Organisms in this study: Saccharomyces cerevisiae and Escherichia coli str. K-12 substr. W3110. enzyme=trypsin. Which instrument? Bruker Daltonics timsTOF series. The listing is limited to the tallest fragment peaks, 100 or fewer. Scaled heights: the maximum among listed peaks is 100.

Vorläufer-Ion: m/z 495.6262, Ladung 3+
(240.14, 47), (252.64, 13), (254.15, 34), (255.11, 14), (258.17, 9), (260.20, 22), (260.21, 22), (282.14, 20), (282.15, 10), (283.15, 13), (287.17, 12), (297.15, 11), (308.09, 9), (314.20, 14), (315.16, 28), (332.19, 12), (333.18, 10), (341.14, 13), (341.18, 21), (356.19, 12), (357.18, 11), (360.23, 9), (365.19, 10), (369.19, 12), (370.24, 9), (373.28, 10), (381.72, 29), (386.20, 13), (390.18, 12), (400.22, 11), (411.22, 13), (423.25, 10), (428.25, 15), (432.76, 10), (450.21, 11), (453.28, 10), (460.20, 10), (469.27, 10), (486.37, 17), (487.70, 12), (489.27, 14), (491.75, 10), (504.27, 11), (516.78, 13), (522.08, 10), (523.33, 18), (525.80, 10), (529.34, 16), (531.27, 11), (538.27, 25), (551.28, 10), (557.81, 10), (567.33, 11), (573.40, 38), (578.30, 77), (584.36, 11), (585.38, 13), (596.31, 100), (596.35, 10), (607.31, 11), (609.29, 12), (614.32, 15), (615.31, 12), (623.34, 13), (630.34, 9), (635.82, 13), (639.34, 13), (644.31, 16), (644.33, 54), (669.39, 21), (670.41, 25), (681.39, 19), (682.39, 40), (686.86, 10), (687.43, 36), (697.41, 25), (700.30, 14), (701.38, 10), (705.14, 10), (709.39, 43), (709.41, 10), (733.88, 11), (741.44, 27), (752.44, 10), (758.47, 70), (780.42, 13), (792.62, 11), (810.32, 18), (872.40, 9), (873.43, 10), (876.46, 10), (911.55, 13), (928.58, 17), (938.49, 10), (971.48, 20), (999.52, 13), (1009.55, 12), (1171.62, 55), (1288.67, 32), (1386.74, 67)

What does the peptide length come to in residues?
It has 14 residues.

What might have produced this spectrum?
EGIEKGIANSILIK
ID confidence: almost certain, 99%

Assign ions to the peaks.
260.20 → y2 +IK
373.28 → y3 +L
486.37 → y4 +I
573.40 → y5 +S
687.43 → y6 +N
758.47 → y7 +A
928.58 → y9 +GI
614.32 → b6
999.52 → b10
670.41 → y6-NH3
741.44 → y7-NH3
911.55 → y9-NH3
584.36 → y11-H2O 2+
282.14 → b3-H2O
596.31 → b6-H2O
709.39 → b7-H2O
780.42 → b8-H2O
491.75 → b10-NH3 2+
428.25 → internal GIEK

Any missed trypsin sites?
Uncut after K5; total 1.

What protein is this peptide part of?
Enolase (eno, P0A6Q1, Escherichia coli), residues 329 to 342.